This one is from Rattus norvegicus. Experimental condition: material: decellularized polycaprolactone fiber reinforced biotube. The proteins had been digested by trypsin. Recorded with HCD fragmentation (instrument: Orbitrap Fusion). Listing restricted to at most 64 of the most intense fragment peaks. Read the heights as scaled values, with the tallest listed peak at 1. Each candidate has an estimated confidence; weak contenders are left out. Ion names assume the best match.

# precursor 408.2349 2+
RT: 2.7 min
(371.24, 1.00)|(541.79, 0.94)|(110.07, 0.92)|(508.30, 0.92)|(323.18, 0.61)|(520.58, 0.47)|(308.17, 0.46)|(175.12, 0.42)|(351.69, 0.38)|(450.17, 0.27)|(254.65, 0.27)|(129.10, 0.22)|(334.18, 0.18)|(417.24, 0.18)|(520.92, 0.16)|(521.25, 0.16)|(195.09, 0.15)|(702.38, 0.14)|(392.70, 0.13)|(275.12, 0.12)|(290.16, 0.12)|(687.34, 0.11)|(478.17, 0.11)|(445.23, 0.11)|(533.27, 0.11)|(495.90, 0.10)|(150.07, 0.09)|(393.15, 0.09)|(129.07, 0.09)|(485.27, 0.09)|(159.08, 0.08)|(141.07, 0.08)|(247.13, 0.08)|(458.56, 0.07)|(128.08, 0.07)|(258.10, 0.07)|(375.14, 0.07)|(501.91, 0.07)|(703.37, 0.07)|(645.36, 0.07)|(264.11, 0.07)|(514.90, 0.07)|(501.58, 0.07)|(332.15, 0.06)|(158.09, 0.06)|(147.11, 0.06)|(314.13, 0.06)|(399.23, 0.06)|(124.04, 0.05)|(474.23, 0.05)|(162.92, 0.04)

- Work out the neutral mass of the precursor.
  Evaluating 2 × (m/z − 1.00728) gives 814.455 Da.

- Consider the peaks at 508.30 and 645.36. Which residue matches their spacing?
  Spacing 137.06 -> histidine (H), residue mass 137.06.

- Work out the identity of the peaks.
  175.12 y1 +R | 371.24 y3 +PV | 508.30 y4 +H | 254.65 y4(2+) | 645.36 y5 +H | 323.18 y5(2+) | 702.38 y6 +G | 351.69 y6(2+) | 308.17 b3 +LGH | 445.23 b4 +H | 158.09 y1-17 | 290.16 b3-18 | 417.24 a4 | 399.23 precursor-18(2+) | 195.09 GH internal | 247.13 HH-28 internal | 275.12 HH internal | 332.15 GHH internal | 110.07 Imm-H

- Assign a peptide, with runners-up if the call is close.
  LGHHPVR - firm, 98%

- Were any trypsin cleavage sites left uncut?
  No missed cleavages.

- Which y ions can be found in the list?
  y1, y3, y4, y5 and y6.

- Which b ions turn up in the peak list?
  b3 and b4.

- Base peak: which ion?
  The ion y3 accounts for m/z 371.24: the last 3 residues (PVR), charge 1+.